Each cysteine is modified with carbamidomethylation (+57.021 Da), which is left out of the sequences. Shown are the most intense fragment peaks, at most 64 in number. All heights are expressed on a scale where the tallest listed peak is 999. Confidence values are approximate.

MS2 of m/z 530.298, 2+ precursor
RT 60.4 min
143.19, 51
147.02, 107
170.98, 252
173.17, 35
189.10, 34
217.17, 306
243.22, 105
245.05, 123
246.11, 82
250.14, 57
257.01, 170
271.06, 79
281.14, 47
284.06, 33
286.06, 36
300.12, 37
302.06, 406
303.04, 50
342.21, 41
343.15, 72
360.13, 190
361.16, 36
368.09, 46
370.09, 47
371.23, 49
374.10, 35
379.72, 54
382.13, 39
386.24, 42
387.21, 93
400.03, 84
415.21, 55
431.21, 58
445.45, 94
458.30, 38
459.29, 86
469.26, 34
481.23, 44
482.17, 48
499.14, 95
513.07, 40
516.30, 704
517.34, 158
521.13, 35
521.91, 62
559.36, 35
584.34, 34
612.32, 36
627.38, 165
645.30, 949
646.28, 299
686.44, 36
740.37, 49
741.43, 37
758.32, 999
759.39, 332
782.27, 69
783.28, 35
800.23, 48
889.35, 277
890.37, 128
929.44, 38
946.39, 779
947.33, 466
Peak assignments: y1 +K at 147.02, y2 +V at 246.11, y3 +N at 360.13, y4 +V at 459.29, y5 +G at 516.30, y6 +E at 645.30, y7 +L at 758.32, y7²⁺ at 379.72, y8 +M at 889.35, y8²⁺ at 445.45, y9 +G at 946.39, b2 +LG at 170.98, b3 +M at 302.06, b4 +L at 415.21, y3-H2O at 342.21, y3-NH3 at 343.15, y5-NH3 at 499.14, y7-H2O at 740.37, y9-NH3 at 929.44, b3-H2O at 284.06, a4 at 387.21, y3 iso1 at 361.16, y5 iso1 at 517.34, y6 iso1 at 646.28, y7 iso1 at 759.39, y8 iso1 at 890.37, y9 iso1 at 947.33
ID: LGMLEGVNVK
How sure: secure
Lower-ranked matches: none
Calculated monoisotopic mass: 1058.5794 Da
Share of listed intensity explained: 75%
Protein: Iron-only hydrogenase system regulator (HMPREF0389_01135, D6GSP8)
Residues: 67-76
Species: Filifactor alocis
Residues whose order the peaks leave open: none

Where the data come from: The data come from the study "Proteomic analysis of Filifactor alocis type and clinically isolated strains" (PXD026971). The sample was taken from Filifactor alocis. Conditions of this sample: material: cells; medium: fastidious anaerobe agar; time: 3 days; extract: tryptic digest (PreOmics iST). Peptides were generated by digestion with trypsin. How were the spectra acquired? On Orbitrap Fusion, using HCD. Fragments were measured at unit resolution, so match them within 0.5 m/z.